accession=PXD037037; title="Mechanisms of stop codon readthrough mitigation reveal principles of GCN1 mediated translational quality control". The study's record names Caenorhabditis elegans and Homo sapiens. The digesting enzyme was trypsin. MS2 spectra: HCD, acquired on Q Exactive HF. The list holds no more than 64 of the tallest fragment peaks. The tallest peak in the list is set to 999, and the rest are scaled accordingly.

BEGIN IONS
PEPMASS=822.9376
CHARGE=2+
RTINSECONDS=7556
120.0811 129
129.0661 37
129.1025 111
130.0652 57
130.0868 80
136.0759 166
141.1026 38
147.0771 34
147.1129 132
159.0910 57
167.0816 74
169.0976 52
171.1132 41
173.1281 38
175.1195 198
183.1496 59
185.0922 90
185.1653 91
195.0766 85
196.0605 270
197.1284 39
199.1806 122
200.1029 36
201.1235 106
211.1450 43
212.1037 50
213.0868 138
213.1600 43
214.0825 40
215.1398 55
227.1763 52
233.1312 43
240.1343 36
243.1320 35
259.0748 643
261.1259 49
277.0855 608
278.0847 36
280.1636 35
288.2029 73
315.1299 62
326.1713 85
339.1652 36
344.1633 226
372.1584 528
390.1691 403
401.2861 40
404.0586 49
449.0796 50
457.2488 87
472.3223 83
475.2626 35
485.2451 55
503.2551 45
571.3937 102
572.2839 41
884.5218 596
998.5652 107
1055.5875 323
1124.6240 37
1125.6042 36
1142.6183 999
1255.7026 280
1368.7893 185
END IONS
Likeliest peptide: EM[Oxidation]LISGNPSEVALLR
Confidence: 0.99
Mods: oxidation on M2 | Elemental formula: C70H121N19O24S | Theoretical neutral mass: 1643.8553 Da | Matched intensity: 72% | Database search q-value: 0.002 | Neutral mass: 1643.861 Da | Stretches of unproven order: E1-M2, P8-E10
Interpreted peaks:
167.08 int(PS-H2O)
171.11 int(VA)
173.13 int(IS-CO)
175.12 y1
185.09 int(PS)
199.18 int(LI-CO)
201.12 int(IS)
212.10 int(NP)
213.09 b2-CH4SO
227.18 int(LI)
233.13 int(M[Oxidation]L-CO)
259.07 b2-H2O
261.13 int(M[Oxidation]L)
277.09 b2
288.20 y2
326.17 b3-CH4SO
372.16 b3-H2O
390.17 b3
401.29 y3
472.32 y4
475.26 a4
485.25 b4-H2O
503.26 b4
571.39 y5
884.52 y8
998.57 y9
1055.59 y10
1142.62 y11
1255.70 y12
1368.79 y13